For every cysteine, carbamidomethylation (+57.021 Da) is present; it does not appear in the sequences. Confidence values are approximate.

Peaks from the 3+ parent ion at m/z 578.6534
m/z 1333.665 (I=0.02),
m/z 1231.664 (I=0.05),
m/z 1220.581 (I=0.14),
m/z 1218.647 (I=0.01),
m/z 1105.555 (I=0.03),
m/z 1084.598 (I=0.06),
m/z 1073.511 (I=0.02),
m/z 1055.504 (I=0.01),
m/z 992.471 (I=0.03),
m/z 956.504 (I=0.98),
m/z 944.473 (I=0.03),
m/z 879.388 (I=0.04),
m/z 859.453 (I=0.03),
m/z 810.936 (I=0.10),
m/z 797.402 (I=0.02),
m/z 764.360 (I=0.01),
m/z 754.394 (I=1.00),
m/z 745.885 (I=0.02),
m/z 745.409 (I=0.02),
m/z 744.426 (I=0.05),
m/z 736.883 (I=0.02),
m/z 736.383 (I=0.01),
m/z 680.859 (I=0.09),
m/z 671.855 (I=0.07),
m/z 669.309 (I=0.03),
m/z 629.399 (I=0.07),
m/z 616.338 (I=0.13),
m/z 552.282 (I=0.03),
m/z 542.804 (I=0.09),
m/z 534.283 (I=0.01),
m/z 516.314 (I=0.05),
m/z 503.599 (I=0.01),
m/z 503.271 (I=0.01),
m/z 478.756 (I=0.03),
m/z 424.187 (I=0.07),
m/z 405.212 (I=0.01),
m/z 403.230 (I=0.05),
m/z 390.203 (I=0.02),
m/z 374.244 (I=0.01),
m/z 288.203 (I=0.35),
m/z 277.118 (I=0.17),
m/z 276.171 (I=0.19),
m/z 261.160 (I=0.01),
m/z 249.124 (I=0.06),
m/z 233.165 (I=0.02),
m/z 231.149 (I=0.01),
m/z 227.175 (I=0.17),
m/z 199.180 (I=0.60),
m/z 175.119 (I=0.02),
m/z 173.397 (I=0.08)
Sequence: LIFEFKPDDLIDLR [near certain, 99%]
PTMs: none
Calculated monoisotopic mass: 1732.9400 Da
Precursor error: -0.9 ppm
Matched intensity: 90%
Cleavages seen: 13 of 13
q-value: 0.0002
Protein: Glucose-6-phosphate 1-dehydrogenase (zwf1, A0A0D8FXE6)
Location: 349-362
Precursor neutral mass: 1732.938 Da
Peaks accounted for: {"y1": 175.119, "y2": 288.203, "y3": 403.230, "y4": 516.314, "y5": 629.399, "y6": 744.426, "y7": 859.453, "y8": 956.504, "y8 2+": 478.756, "y9": 1084.598, "y9 2+": 542.804, "y10": 1231.664, "y10 2+": 616.338, "y11 2+": 680.859, "y12 2+": 754.394, "y13 2+": 810.936, "b2": 227.175, "b3": 374.244, "b9": 1105.555, "b10": 1218.647, "y11-H2O 2+": 671.855, "y12-NH3 2+": 745.885, "a2": 199.180, "internal-IF-CO": 233.165, "internal-FE-CO": 249.124, "internal-IF": 261.160, "internal-FK": 276.171, "internal-FE": 277.118, "internal-IFE": 390.203, "internal-EFK": 405.212, "internal-FEF": 424.187, "internal-FEFK": 552.282, "internal-PDDLID": 669.309}

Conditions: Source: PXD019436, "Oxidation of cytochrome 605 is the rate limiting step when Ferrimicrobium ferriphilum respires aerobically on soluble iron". The sample analysed here came from Ferrimicrobium acidiphilum DSM 19497. The proteins were cleaved with trypsin. The instrument in this experiment was Orbitrap Fusion; ions were fragmented by HCD.